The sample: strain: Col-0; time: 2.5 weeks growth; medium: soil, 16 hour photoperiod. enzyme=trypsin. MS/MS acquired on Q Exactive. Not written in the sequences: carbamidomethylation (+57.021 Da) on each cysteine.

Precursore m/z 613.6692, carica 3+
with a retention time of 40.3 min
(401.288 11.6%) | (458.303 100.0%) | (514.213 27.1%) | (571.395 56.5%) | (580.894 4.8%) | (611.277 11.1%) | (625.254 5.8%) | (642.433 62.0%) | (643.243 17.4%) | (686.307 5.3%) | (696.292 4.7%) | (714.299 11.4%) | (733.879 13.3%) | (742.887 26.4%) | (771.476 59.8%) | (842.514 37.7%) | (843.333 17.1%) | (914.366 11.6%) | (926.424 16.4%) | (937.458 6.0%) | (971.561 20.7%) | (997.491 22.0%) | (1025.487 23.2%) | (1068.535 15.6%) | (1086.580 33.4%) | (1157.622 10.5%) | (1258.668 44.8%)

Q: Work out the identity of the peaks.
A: 401.288 y3, 571.395 y5, 642.433 y6, 771.476 y7, 842.514 y8, 971.561 y9, 1086.580 y10, 1157.622 y11, 1258.668 y12, 742.887 y14²⁺, 997.491 b10, 1068.535 b11, 733.879 y14-H2O²⁺, 514.213 internal PETAD

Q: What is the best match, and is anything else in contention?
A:
1) ALGIPETADEAEALGIIR (0.99)

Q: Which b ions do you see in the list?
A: b10 and b11.

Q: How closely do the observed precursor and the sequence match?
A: Expected m/z 613.6668; deviation +3.9 ppm.

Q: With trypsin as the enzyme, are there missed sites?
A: There are none.